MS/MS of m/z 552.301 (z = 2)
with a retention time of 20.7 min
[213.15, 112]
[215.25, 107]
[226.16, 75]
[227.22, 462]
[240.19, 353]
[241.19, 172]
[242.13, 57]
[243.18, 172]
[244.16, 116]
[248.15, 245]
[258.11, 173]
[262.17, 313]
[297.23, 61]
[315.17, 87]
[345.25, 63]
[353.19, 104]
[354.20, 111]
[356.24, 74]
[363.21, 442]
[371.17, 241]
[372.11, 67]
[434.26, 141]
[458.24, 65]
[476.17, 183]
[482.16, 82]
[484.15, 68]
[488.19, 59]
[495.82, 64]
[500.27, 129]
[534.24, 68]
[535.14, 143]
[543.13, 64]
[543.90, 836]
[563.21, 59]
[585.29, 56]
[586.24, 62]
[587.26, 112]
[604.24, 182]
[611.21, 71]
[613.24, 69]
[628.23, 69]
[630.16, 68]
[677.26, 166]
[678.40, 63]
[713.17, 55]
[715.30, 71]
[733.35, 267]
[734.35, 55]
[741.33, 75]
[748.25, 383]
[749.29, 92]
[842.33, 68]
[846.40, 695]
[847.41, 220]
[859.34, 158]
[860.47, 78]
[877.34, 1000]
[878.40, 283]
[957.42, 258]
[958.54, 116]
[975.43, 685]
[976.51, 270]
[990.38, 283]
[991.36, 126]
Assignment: KELEQLTDK
Estimated confidence: confident
Also possible: none
PTMs: none; Chemical formula: C47H82N12O18; Share of listed intensity explained: 45%; Backbone bonds with an ion: 8 of 8; Protein match: 5-methyltetrahydropteroyltriglutamate--homocysteine methyltransferase (metE, P80877); Residues: 398-406; Taxon: Bacillus subtilis; Neutral mass: 1102.587 Da; Order not fixed by the main ion series: none
Ion assignments: y7+ 846.40, y8+ 975.43, y3+ 363.21, y2+ 262.17, y8+ isotope 976.51, y6+ 733.35, b8+ 957.42, b3+ 371.17, y7+ isotope 847.41, y4+ 476.17, y5+ 604.24, b2+ 258.11, b4+ 500.27, b8+ isotope 958.54, y5-NH3+ 587.26, b3-NH3+ 354.20, b3-H2O+ 353.19, b4-H2O+ 482.16, b6+ 741.33, y6-H2O+ 715.30, b5-NH3+ 611.21, b5+ 628.23, b7+ 842.33, b3+ isotope 372.11, y4-H2O+ 458.24, y5-H2O+ 586.24, y8++ 488.19, y6+ isotope 734.35

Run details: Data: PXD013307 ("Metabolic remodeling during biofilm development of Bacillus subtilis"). The sample material stems from Bacillus subtilis subsp. subtilis NCIB 3610 = ATCC 6051 = DSM 10. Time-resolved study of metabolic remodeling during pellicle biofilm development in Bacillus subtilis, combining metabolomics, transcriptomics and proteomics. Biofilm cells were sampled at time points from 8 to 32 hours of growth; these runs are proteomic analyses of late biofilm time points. The sample: strain: NCIB 3610; material: pellicle biofilm cells; time: 32 h. Proteolytic enzyme: trypsin. Which fragmentation method? HCD. Fragment masses are of low resolution, good to about 0.5 m/z.